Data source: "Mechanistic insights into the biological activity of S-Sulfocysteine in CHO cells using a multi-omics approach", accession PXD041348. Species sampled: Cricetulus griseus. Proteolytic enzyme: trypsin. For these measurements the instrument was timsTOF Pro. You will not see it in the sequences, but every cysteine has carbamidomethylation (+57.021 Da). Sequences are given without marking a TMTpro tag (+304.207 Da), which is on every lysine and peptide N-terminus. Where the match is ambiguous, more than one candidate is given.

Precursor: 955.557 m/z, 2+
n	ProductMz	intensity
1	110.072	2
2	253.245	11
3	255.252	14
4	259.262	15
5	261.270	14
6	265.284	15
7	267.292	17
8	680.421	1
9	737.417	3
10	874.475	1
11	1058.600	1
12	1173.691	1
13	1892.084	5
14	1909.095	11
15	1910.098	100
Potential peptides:
1. MTTVHAITATQK, high
Modifications: only the fixed ones; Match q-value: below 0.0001; Precursor neutral mass: 1909.099 Da
Marked peaks:
1910.098: prec
737.417: b4
110.072: imm. H
680.421: y3
1058.600: b7
1173.691: y8
874.475: b5